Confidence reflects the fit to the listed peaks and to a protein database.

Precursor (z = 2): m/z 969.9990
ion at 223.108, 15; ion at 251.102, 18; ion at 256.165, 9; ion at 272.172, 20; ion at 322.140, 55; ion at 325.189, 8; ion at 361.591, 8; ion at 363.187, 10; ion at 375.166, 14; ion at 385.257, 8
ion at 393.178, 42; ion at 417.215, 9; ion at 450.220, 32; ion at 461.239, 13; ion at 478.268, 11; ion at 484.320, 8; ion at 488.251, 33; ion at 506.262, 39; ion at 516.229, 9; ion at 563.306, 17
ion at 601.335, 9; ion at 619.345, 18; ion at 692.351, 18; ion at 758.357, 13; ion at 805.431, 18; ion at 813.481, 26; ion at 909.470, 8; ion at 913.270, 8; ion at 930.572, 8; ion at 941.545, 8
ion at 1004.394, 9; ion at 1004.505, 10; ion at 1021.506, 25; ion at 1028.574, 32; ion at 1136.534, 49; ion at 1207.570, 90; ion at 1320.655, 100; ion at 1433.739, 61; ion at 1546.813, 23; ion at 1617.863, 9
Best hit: SYAALILADSEIEISSEK
Confidence in the match: almost certain, 99%
Mass error: +0.0 ppm; Matched intensity: 78%; Cleavage: one end was not made by the enzyme; Order not fixed by the main ion series: S1-Y2, S10-E11, S16-K18
Annotation: 223.11 a2, 251.10 b2, 256.17 int(AAL), 322.14 b3, 363.19 y3, 375.17 b4-18, 393.18 b4, 450.22 y4, 478.27 a5, 488.25 b5-18, 506.26 b5, 563.31 y5, 601.34 b6-18, 619.35 b6, 692.35 y6, 805.43 y7, 1021.51 y9, 1136.53 y10, 1207.57 y11, 1320.66 y12, 1433.74 y13, 1546.81 y14, 1617.86 y15

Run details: Derived from Saccharomyces cerevisiae. Conditions of this sample: material: affinity pull-down eluate. Proteolytic enzyme: trypsin. The spectra were recorded on Orbitrap Fusion Lumos. Charge deconvolution was applied to those fragments whose charge was readable.